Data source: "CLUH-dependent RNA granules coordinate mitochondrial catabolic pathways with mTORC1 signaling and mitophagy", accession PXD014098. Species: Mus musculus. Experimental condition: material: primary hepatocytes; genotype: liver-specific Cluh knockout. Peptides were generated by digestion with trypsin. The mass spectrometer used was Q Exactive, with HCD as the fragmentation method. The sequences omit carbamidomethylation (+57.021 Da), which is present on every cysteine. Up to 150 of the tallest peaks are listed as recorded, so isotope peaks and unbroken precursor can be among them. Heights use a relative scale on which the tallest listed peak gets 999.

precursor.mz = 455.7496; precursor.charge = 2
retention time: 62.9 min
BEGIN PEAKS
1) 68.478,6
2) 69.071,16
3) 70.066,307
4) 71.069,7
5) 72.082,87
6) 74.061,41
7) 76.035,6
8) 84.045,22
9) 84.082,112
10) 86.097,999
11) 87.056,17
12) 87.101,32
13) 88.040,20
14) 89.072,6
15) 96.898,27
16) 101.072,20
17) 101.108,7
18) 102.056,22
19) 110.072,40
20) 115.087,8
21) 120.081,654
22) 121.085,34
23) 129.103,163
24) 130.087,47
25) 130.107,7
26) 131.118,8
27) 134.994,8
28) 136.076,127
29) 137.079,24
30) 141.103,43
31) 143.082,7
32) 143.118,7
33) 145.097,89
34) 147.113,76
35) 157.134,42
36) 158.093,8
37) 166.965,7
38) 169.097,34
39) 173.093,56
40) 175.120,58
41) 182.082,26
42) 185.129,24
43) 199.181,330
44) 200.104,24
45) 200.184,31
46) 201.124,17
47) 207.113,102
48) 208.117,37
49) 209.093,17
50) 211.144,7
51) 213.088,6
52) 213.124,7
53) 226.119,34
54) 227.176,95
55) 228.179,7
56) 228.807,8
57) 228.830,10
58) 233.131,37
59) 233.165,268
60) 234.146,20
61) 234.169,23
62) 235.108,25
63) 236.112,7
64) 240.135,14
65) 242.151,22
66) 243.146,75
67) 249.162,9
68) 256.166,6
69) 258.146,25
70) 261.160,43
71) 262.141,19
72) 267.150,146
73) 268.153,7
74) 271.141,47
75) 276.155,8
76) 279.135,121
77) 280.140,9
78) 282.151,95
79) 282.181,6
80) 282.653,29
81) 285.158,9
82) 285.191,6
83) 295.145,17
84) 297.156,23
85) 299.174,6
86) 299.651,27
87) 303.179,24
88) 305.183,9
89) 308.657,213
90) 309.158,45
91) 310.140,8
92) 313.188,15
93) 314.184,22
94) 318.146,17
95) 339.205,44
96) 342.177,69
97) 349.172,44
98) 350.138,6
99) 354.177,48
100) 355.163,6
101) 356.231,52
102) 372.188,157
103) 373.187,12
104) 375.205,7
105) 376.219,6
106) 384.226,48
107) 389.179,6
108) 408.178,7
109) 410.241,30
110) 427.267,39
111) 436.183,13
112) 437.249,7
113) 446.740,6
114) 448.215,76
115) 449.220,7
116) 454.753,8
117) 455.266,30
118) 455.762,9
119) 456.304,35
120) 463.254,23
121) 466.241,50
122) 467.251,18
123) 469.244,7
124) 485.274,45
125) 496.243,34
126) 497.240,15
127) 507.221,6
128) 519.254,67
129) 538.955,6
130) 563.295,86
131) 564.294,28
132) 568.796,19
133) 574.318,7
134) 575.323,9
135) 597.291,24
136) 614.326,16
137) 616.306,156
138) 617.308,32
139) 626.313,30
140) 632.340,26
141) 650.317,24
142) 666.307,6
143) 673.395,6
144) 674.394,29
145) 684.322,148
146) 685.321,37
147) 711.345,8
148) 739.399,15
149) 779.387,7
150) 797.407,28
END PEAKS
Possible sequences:
1. ILSTFSDK, 0.99
Calculated monoisotopic mass: 909.4807 Da
Bonds covered: 7 of 7
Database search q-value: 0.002
Taxon: Mus musculus
Interpreted peaks: 74.061 imm. T, 84.082 imm. K-NH3, 86.097 imm. L/I, 87.101 imm. L/I iso1, 88.040 imm. D, 101.108 imm. K, 120.081 imm. F, 121.085 imm. F iso1, 129.103 y_1-H2O, 130.087 y_1-NH3, 130.107 y_1-H2O iso1, 147.113 y_1, 199.181 a_2, 200.184 a_2 iso1, 227.176 b_2, 228.179 b_2 iso1, 262.141 y_2, 349.172 y_3, 350.138 FSD internal, 446.740 prec-H2O^2, 496.243 y_4, 597.291 y_5, 666.307 y_6-H2O, 684.322 y_6, 685.321 y_6 iso1, 779.387 y_7-H2O, 797.407 y_7